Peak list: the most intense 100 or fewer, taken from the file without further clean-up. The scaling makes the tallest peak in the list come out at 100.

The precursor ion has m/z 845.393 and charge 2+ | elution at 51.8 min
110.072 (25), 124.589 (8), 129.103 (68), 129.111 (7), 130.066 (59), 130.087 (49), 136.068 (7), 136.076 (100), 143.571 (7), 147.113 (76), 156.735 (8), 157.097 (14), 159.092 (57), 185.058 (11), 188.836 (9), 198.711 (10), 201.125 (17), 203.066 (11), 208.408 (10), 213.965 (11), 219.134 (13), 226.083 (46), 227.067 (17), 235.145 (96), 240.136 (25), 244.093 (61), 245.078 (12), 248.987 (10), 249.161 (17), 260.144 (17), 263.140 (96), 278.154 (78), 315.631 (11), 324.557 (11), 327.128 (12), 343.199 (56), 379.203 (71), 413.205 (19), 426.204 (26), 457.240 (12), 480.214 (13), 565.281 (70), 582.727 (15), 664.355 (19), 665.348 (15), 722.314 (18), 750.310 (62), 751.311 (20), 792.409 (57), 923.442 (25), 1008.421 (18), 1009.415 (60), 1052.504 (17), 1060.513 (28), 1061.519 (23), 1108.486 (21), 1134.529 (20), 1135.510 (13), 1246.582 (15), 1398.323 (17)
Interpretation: QDLSGEHMGAVWTMK
Reliability: 99%
Alternatives: nothing close
PTMs: none
Molecular formula: C72H112N20O23S2
Monoisotopic mass: 1688.7651 Da
Intensity explained: 56%
Protein: WD repeat-containing protein 44 (WDR44, Q5JSH3)
Residues: 504-518
Order not shown by the fragments: Q1-D2, L3-S4, G5-E6, G9-A10
Assigned peaks: 110.072: imm(H), 129.103: y1-18, 130.087: y1-17, 147.113: y1, 159.092: imm(W), 201.125: internal LS, 226.083: b2-18, 227.067: b2-17, 244.093: b2, 260.144: y2-18, 278.154: y2, 379.203: y3, 426.204: b4-18, 565.281: y4, 664.355: y5, 750.310: b7-17, 751.311: b7-17 13C, 792.409: y7, 923.442: y8, 1008.421: b10-18, 1009.415: b10-17, 1060.513: y9, 1061.519: y9 13C, 1108.486: b11-17, 1246.582: y11

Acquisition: The sample was prepared from Homo sapiens. The technique used to fragment the peptides was HCD.